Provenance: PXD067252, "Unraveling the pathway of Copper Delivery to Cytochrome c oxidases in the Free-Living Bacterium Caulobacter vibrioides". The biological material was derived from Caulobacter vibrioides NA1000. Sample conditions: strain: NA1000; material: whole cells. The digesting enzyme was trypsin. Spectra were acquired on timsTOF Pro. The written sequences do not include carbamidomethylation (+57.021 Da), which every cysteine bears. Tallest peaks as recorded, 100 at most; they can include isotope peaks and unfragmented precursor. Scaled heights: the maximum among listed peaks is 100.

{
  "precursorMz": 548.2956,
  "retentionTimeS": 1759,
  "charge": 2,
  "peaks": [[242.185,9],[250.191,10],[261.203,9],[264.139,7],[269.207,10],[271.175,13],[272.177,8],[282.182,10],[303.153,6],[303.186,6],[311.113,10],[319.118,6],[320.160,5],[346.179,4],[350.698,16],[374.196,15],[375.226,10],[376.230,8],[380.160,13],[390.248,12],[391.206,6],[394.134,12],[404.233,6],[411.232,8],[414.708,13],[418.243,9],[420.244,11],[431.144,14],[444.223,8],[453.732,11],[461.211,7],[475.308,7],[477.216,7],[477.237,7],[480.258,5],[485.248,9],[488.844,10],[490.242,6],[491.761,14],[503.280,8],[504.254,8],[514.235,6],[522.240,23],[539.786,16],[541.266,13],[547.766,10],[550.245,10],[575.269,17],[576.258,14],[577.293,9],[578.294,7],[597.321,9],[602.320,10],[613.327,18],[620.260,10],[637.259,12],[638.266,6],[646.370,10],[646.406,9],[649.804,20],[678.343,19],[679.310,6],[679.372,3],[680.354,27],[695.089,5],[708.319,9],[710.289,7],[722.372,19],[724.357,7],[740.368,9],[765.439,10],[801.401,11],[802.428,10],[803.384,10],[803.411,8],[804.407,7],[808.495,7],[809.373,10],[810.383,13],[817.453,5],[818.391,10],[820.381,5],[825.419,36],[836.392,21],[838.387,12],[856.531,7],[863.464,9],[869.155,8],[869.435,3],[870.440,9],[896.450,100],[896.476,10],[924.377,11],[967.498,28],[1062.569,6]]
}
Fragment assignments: 375.226 y3 +DLK | 577.293 y5 +MA | 678.343 y6 +T | 825.419 y7 +F | 896.450 y8 +A | 967.498 y9 +A | 271.175 b3 +KAA | 418.243 b4 +F | 836.392 b8 | 242.185 y2-H2O | 818.391 b8-H2O | 390.248 a4 | 539.786 p-NH3^2 | 320.160 internal AFT | 380.160 internal FTM | 578.294 y5 13C
Candidates:
  KAAFTMADLK | 0.99
Molecular formula: C49H82N12O14S | Precursor error: -2.5 ppm | Cleavages seen: 7 of 9 | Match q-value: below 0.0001 | Organism: Caulobacter vibrioides | Order taken from the database: M6-A7, L9-K10